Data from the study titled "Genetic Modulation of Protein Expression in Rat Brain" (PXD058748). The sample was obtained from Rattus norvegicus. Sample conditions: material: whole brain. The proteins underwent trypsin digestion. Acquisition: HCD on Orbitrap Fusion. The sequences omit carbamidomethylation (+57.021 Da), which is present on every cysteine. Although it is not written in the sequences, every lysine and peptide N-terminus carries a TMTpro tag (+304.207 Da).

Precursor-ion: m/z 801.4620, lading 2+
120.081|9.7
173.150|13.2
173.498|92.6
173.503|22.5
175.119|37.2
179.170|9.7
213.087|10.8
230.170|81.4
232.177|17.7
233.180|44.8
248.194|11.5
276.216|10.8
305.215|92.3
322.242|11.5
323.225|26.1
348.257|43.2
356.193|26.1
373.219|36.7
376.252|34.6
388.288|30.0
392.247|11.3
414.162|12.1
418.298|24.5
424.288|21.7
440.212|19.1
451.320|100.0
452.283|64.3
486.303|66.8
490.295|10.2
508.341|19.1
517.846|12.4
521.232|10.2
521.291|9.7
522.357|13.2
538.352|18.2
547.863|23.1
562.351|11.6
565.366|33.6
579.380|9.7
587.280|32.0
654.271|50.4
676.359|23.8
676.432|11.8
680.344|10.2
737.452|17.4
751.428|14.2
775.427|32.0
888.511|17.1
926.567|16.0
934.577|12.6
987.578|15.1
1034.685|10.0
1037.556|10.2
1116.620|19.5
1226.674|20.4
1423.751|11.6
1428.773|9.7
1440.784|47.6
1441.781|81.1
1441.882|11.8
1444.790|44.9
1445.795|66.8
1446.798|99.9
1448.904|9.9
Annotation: 175.119 is y1, 373.219 is y3, 486.303 is y4, 926.567 is y8, 1226.674 is y11, 376.252 is b1, 490.295 is b2, 676.359 is b4, 775.427 is b5, 888.511 is b6, 987.578 is b7, 1116.620 is b8, 356.193 is y3-NH3, 348.257 is a1, 305.215 is tag ion
Assignment: ANGEVIVEIPTR 99%
Formula: C64[13C]7H121N17[15N]2O22 | Theoretical neutral mass: 1600.9109 Da | Intensity explained: 27% | Cleavages seen: 9 of 11 | Organism: Rattus norvegicus | Order taken from the database: G3-E4, P10-T11